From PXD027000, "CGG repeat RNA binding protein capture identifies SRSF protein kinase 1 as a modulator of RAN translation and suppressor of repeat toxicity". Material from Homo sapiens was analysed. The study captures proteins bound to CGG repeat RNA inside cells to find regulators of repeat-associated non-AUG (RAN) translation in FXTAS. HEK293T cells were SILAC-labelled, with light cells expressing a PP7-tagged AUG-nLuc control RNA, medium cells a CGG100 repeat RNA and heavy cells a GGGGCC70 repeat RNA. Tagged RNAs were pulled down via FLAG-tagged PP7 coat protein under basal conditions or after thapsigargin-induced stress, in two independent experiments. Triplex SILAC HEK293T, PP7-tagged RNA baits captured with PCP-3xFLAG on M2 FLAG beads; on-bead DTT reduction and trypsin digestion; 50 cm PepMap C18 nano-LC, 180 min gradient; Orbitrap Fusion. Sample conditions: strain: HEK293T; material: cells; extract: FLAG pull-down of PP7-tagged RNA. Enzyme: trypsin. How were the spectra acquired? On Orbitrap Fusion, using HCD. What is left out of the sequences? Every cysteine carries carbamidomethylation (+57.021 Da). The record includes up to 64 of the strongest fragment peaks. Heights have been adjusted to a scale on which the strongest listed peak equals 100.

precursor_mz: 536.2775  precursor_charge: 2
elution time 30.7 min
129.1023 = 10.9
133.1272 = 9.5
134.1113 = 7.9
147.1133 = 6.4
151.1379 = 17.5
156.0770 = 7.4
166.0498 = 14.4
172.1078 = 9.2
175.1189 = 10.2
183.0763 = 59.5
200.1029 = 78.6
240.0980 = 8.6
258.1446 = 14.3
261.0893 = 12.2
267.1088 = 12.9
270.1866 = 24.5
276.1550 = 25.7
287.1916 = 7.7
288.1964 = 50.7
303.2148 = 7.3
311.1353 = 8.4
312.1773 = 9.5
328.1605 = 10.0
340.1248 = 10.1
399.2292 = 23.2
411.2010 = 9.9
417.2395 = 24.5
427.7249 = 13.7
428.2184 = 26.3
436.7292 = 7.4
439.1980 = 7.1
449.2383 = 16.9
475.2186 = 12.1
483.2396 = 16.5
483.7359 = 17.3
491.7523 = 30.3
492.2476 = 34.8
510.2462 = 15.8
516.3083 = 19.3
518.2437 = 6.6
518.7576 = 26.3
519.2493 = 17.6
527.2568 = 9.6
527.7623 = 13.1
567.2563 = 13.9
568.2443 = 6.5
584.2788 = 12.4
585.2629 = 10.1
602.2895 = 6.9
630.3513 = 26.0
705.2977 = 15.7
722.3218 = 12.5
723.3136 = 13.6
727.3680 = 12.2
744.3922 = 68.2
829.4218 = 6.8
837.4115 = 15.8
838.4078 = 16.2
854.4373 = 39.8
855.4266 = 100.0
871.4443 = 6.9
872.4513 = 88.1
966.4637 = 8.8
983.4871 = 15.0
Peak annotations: y1 +K[+4.0251] 151.14; y2 +H 288.20; y3 +E 417.24; y4 +V 516.31; y5 +N 630.35; y6 +N 744.39; y7 +Q 872.45; y7^2 436.73; b2 +AQ 200.10; b3 +Q 328.16; y1-H2O 133.13; y1-NH3 134.11; y2-H2O 270.19; y3-H2O 399.23; y6-NH3 727.37; y7-H2O 854.44; y7-NH3 855.43; y7-H2O^2 427.72; y7-NH3^2 428.22; y8-NH3 983.49; y8-H2O^2 491.75; y8-NH3^2 492.25; b2-NH3 183.08; b3-NH3 311.14; a2 172.11; parent-NH3^2 527.76; internal EH 267.11
Best match: AQQNNVEHK[+4.0251] - 99%
PTMs: a SILAC label on K9 | Calculated monoisotopic mass: 1070.5407 Da | Precursor mass error: -0.2 ppm | Cleavages seen: 7 of 8 | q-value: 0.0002 | Neutral mass: 1070.540 Da | Order not shown by the fragments: A1-Q2